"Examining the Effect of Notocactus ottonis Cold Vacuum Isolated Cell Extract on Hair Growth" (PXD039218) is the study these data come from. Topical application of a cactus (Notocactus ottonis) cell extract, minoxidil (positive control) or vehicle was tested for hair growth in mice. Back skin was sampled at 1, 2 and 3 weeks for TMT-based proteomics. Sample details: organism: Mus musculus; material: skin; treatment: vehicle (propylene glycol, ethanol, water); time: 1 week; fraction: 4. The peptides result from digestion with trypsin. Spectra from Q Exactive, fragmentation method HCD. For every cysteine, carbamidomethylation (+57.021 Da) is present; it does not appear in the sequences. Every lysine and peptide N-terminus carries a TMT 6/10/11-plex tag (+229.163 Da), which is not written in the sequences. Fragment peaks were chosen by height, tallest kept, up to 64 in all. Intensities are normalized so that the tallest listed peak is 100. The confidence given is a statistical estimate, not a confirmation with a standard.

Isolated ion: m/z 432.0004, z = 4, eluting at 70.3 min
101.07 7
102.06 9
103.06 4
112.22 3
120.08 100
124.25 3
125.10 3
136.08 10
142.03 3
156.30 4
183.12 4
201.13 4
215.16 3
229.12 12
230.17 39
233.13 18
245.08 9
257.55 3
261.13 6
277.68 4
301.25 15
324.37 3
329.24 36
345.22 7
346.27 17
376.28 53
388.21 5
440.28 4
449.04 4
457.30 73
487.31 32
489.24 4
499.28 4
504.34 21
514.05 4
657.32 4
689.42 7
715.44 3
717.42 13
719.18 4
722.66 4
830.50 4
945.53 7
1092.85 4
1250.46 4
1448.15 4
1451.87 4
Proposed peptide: VQPYLDEFQK (confidence 99%)
Modifications: only the fixed ones | Formula: C75[13C]8H127N15[15N]2O22 | Calculated monoisotopic mass: 1723.9551 Da | Intensity explained: 81% | Bonds covered: 7 of 9
Identified fragments: imm. F = 120.08, b2 = 457.30, y1 = 376.28, tag ion = 230.17, b1 = 329.24, y2-NH3 = 487.31, y2 = 504.34, int. PY-CO = 233.13, a1 = 301.25, b4 = 717.42, int. LD = 229.12, imm. Y = 136.08, int. DE = 245.08, imm. E = 102.06, imm. Q = 101.07, a4 = 689.42, b6 = 945.53, int. PY = 261.13, int. LD-CO = 201.13, b2-NH3 = 440.28, b5 = 830.50, int. PYLD = 489.24